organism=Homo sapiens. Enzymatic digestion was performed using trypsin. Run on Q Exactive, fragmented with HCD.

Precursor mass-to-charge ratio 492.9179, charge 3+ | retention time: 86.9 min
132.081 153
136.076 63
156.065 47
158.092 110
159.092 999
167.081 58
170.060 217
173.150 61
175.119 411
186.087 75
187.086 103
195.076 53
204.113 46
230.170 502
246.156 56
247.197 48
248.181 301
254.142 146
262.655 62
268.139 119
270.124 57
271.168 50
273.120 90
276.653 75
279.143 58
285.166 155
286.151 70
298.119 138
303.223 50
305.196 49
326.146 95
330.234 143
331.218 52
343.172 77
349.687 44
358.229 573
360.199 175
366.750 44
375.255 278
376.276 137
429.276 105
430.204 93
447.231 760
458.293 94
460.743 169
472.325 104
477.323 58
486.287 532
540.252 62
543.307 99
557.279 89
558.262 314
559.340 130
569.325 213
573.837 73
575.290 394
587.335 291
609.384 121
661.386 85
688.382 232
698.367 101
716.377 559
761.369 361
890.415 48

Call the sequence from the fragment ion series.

Precursor at m/z 492.9179 and 3+, hence neutral mass 1475.732 Da.

y series, read from the C-terminus, starting from water plus a proton (19.018):
y1 175.119: +156.101 = R
y3 360.199: +185.080 = tentatively A + N, or G + Q, order unknown
y4 447.231: +87.032 = S
y5 575.290: +128.059 = Q
y6 761.369: +186.079 = W
y7 890.415: +129.046 = E
Difference between MH+ and the last y ion: 586.32 = an unresolved gap

b series, read from the N-terminus, beginning at a proton (1.007):
b1 358.229: +357.222 = Q with the terminal +229.16
b2 486.287: +128.058 = Q
b3 587.335: +101.048 = T
b4 716.377: +129.042 = E

So far the sequence reads (+229.16)-QQTEWQS[185.080 Da]R, with masses in place of the unread parts.

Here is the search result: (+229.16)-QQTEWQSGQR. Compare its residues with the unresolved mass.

GQ accounts for the 185.080 gap (calc. 185.080).
Whole peptide: calculated 1475.732 Da, measured 1475.732.

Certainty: very high
Fragment annotation:
| m/z | ion |
|---|---|
| 158.092 | y1-NH3 |
| 159.092 | immonium W |
| 175.119 | y1 |
| 186.087 | GQ internal |
| 230.170 | tag ion |
| 273.120 | QSG internal |
| 279.143 | y5-H2O^2+ |
| 285.166 | y2-H2O |
| 286.151 | y2-NH3 |
| 330.234 | a1 |
| 343.172 | y3-NH3 |
| 358.229 | b1 |
| 360.199 | y3 |
| 430.204 | y4-NH3 |
| 447.231 | y4 |
| 458.293 | a2 |
| 486.287 | b2 |
| 557.279 | y5-H2O |
| 558.262 | y5-NH3 |
| 559.340 | a3 |
| 569.325 | b3-H2O |
| 575.290 | y5 |
| 587.335 | b3 |
| 688.382 | a4 |
| 698.367 | b4-H2O |
| 716.377 | b4 |
| 761.369 | y6 |
| 890.415 | y7 |